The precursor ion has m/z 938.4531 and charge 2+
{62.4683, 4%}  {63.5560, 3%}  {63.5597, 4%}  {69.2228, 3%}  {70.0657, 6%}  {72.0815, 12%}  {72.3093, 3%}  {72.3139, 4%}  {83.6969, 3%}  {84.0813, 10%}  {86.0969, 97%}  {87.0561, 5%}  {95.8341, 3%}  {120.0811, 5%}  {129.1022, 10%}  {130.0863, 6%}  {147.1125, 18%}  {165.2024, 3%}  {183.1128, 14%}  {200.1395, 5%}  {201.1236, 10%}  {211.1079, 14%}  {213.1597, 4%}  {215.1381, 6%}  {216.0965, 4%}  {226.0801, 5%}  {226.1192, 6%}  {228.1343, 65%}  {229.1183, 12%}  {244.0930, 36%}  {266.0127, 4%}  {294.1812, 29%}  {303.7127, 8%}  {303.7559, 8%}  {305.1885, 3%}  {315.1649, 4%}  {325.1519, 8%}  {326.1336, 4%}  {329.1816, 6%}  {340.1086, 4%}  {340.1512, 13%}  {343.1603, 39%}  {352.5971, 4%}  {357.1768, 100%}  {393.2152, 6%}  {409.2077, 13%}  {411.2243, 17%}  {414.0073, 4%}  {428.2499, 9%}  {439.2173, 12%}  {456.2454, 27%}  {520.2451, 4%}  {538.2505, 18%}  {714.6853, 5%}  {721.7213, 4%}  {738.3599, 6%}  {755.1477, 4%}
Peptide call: INEVLDDNPQSIEDFK
Match confidence: 99%
Next best: none in contention
Calculated mass: 1874.8898 Da | Error: +1.0 ppm | Explained intensity: 85% | Backbone bonds with an ion: 8 of 15 | Organism: Fructobacillus tropaeoli | Measured neutral mass: 1874.892 Da
Labelled peaks: 147.1125 is y1 | 294.1812 is y2 | 409.2077 is y3 | 538.2505 is y4 | 738.3599 is y6 | 228.1343 is b2 | 357.1768 is b3 | 456.2454 is b4 | 129.1022 is y1-H2O | 130.0863 is y1-NH3 | 520.2451 is y4-H2O | 211.1079 is b2-NH3 | 340.1512 is b3-NH3 | 439.2173 is b4-NH3 | 200.1395 is a2 | 329.1816 is a3 | 428.2499 is a4 | 183.1128 is int(SI-H2O) | 201.1236 is int(SI) | 213.1597 is int(VL) | 216.0965 is int(QS) | 226.0801 is int(NE-H2O) | 226.1192 is int(PQ) | 229.1183 is int(EV) | 244.0930 is int(NE) | 325.1519 is int(NEV-H2O) | 343.1603 is int(NEV) | 70.0657 is P immonium | 72.0815 is V immonium | 84.0813 is K-NH3 immonium | 86.0969 is L/I immonium | 87.0561 is N immonium | 120.0811 is F immonium

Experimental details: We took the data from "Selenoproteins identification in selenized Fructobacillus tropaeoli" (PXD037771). Organism(s): Fructobacillus tropaeoli. The sample: strain: CRL 2034; material: cell-free extract; medium: MRSf; time: 24 h growth; extract: size-exclusion chromatography selenium peak fraction, trypsin digest. The sample was digested using trypsin. Fragmentation was carried out by HCD, with Q Exactive HF as the instrument.